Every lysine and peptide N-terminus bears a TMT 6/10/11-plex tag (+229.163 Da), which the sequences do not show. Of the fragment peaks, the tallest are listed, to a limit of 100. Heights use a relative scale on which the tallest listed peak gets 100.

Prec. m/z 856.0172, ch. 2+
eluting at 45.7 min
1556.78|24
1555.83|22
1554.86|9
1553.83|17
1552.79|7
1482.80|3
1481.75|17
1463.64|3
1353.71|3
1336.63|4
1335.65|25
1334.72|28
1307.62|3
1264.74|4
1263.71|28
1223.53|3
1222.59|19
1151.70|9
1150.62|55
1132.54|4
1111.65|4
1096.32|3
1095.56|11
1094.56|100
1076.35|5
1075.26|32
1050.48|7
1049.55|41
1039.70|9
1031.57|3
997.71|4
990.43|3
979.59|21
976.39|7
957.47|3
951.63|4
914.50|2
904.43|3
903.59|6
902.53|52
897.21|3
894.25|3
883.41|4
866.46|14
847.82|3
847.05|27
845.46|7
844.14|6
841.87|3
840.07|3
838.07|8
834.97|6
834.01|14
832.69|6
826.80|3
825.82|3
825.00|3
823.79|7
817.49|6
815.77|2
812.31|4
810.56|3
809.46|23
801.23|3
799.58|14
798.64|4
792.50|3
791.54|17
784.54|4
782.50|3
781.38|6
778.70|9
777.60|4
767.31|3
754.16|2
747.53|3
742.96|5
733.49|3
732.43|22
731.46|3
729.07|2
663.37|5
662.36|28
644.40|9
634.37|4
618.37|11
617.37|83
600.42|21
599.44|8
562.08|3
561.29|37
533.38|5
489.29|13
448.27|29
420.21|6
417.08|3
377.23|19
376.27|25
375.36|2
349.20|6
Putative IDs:
1. FALTFGLDQIK - possible
2. FALTFGLDQLK - possible
Leucine and isoleucine cannot be told apart here.
Observed mass: 1710.020 Da
Matched peaks for the first candidate:
* 349.20 = a1
* 376.27 = y1
* 377.23 = b1
* 420.21 = a2
* 448.27 = b2
* 489.29 = y2
* 533.38 = a3
* 561.29 = b3
* 599.44 = y3-H2O
* 600.42 = y3-NH3
* 617.37 = y3
* 618.37 = y3 M+1
* 634.37 = a4
* 644.40 = b4-H2O
* 662.36 = b4
* 663.37 = b4 M+1
* 732.43 = y4
* 733.49 = y4 M+1
* 809.46 = b5
* 810.56 = b5 M+1
* 845.46 = y5
* 847.05 = precursor-H2O++
* 866.46 = b6
* 902.53 = y6
* 903.59 = y6 M+1
* 979.59 = b7
* 1031.57 = y7-H2O
* 1049.55 = y7
* 1050.48 = y7 M+1
* 1094.56 = b8
* 1095.56 = b8 M+1
* 1132.54 = y8-H2O
* 1150.62 = y8
* 1151.70 = y8 M+1
* 1222.59 = b9
* 1223.53 = b9 M+1
* 1263.71 = y9
* 1264.74 = y9 M+1
* 1334.72 = y10

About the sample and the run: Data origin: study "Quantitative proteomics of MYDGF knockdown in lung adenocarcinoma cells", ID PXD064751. Sample: Homo sapiens. Protein in TEABC, TCEP reduction, MMTS alkylation, trypsin digestion, TMT 6-plex labelling and pooling; SCX fractionation then nano reversed-phase C18 LC-MS/MS on an Orbitrap Fusion Lumos. Protein cleavage by trypsin. The fragmentation method was CID, and the measurements were made on Orbitrap Fusion Lumos. Fragment tolerance: 0.5 m/z.